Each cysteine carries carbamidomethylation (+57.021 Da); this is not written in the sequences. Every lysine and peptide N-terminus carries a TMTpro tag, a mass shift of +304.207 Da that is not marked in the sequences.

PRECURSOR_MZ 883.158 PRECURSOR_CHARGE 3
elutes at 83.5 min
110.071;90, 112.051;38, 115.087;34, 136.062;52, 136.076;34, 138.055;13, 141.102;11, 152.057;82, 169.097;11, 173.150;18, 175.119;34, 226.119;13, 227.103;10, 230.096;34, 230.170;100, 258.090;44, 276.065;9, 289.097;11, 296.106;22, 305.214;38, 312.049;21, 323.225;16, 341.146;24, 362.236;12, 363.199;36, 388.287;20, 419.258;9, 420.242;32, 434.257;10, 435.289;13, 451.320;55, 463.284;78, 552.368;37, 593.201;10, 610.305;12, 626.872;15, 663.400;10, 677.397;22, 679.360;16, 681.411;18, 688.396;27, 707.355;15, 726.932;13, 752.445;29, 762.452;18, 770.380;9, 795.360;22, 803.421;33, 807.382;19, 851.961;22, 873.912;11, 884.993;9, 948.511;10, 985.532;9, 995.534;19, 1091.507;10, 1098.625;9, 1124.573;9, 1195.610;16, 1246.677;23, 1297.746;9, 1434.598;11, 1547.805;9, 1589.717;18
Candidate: DTGEKLTVAENEAETK
Confidence: 99%
Calculated monoisotopic mass: 2646.4534 Da; Protein: Bifunctional glutamate/proline--tRNA ligase (EPRS1, P07814); Protein positions: 1385-1400; Organism: Homo sapiens; Observed mass: 2646.452 Da; Residues the ladder does not order: T2-E4, K5-L6, N11-E12
Assigned peaks: 451.320 -> y1 +K, 552.368 -> y2 +T, 681.411 -> y3 +E, 752.445 -> y4 +A, 995.534 -> y6 +NE, 1124.573 -> y7 +E, 1195.610 -> y8 +A, 420.242 -> b1 +D, 707.355 -> b4 +TGE, 626.872 -> b6++ +KL, 677.397 -> b7++ +T, 726.932 -> b8++ +V, 762.452 -> b9++ +A, 948.511 -> b12++ +ENE, 663.400 -> y3-H2O, 679.360 -> a4, 305.214 -> whole tag

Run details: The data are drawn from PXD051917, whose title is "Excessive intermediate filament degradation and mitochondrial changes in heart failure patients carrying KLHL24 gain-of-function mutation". Sample organism: Homo sapiens. Proteolysis: trypsin. Acquisition: HCD on Orbitrap Exploris 480.